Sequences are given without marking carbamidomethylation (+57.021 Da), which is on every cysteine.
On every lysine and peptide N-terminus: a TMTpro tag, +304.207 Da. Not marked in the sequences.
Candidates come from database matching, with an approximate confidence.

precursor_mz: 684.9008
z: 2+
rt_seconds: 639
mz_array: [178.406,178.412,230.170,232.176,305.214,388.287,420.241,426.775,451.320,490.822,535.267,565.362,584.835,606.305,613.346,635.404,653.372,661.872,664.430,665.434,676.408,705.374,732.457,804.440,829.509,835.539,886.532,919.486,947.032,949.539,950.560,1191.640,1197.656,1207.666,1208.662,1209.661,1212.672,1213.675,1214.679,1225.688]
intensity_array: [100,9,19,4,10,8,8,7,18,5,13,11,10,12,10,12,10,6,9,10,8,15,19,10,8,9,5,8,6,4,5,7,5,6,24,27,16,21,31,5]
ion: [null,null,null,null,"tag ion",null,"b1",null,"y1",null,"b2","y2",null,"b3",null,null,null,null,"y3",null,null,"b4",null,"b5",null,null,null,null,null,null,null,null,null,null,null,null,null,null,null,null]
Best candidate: DDAVVNK [confident, 99%]
Modified residues: only the fixed ones; Species: Homo sapiens; Order taken from the database: none

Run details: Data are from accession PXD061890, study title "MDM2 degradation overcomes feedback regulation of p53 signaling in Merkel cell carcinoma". The material is from Homo sapiens. The enzyme used for digestion was trypsin. These are HCD spectra acquired on Orbitrap Fusion Lumos.